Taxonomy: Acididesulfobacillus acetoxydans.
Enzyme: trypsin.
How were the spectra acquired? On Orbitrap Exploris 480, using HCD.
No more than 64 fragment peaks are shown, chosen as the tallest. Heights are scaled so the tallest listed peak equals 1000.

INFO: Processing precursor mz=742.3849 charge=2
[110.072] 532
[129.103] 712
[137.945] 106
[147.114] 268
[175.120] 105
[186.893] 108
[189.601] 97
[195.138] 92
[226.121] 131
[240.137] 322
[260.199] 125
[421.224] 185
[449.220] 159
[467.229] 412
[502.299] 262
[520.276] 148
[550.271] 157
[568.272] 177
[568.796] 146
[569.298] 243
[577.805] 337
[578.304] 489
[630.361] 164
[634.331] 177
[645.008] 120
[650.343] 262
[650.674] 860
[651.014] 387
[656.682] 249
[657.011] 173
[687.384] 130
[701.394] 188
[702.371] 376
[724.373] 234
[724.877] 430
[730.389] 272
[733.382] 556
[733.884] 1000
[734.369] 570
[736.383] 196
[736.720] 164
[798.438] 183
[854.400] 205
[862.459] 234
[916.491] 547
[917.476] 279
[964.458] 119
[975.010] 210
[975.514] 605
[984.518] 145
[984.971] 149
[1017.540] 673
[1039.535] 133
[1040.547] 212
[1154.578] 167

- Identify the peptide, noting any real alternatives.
  ESLHTSQAQGANLK
Est. probability: 99%

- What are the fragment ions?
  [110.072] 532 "immonium H"
[129.103] 712 "y1-H2O"
[137.945] 106 "?"
[147.114] 268 "y1"
[175.120] 105 "?"
[186.893] 108 "?"
[189.601] 97 "?"
[195.138] 92 "?"
[226.121] 131 "?"
[240.137] 322 "?"
[260.199] 125 "y2"
[421.224] 185 "?"
[449.220] 159 "b4-H2O"
[467.229] 412 "b4"
[502.299] 262 "y5"
[520.276] 148 "?"
[550.271] 157 "b5-H2O"
[568.272] 177 "b5"
[568.796] 146 "y11-H2O²⁺"
[569.298] 243 "y11-NH3²⁺"
[577.805] 337 "y11²⁺"
[578.304] 489 "?"
[630.361] 164 "y6"
[634.331] 177 "y12²⁺"
[645.008] 120 "?"
[650.343] 262 "?"
[650.674] 860 "?"
[651.014] 387 "?"
[656.682] 249 "?"
[657.011] 173 "?"
[687.384] 130 "?"
[701.394] 188 "y7"
[702.371] 376 "?"
[724.373] 234 "?"
[724.877] 430 "?"
[730.389] 272 "?"
[733.382] 556 "prec-H2O²⁺"
[733.884] 1000 "prec-NH3²⁺"
[734.369] 570 "?"
[736.383] 196 "?"
[736.720] 164 "?"
[798.438] 183 "?"
[854.400] 205 "b8"
[862.459] 234 "?"
[916.491] 547 "y9"
[917.476] 279 "?"
[964.458] 119 "b9-H2O"
[975.010] 210 "?"
[975.514] 605 "?"
[984.518] 145 "?"
[984.971] 149 "?"
[1017.540] 673 "y10"
[1039.535] 133 "?"
[1040.547] 212 "?"
[1154.578] 167 "y11"

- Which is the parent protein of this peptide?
  BlaR1 peptidase M56 (DEACI_2890, A0A8S0X040), residues 389 to 402.

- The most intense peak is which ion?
  The peak at m/z 733.884 is prec-NH3²⁺: the whole peptide after loss of ammonia.

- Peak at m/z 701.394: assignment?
  The peak at m/z 701.394 comes from y7, that is, the last 7 residues (AQGANLK), charge 1+.

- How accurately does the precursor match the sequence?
  Error in ppm: +8.5 (calculated m/z 742.3786).